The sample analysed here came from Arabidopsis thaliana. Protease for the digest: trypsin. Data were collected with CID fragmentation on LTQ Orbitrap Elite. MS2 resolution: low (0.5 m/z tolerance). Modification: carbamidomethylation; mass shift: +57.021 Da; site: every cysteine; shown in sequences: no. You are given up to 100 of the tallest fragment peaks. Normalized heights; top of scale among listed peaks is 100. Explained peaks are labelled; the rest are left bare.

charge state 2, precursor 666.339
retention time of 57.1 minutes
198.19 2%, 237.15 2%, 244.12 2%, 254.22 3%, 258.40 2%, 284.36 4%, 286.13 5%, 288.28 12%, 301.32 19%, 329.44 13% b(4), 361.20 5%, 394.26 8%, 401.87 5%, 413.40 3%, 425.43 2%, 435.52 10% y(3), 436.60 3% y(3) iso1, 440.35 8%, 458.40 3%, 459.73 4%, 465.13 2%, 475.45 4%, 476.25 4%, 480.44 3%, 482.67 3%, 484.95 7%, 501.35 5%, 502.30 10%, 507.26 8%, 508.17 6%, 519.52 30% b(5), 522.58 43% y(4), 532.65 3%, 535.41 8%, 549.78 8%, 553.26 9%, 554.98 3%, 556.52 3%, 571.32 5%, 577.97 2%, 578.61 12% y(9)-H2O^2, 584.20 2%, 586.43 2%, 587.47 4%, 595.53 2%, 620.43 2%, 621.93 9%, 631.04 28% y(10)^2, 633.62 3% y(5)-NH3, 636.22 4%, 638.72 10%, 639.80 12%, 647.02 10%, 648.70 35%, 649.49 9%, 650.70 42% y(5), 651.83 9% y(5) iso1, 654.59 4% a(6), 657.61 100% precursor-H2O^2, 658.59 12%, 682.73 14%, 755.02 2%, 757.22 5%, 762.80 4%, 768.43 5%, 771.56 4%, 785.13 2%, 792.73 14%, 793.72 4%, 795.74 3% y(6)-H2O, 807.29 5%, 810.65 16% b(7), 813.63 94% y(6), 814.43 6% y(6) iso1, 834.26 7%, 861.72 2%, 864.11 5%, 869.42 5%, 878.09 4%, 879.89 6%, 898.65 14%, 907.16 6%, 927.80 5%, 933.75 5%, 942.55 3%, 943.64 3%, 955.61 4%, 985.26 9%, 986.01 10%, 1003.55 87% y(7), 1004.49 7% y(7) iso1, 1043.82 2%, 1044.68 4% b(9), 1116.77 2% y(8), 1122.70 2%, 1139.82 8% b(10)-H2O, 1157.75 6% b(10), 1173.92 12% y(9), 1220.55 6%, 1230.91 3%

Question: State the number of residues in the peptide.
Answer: 11 residues in total.

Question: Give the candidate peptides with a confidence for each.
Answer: ASGLW(kyn)YQSFLR (probable, 90%)

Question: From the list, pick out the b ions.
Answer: b4, b5, b7, b9 and b10.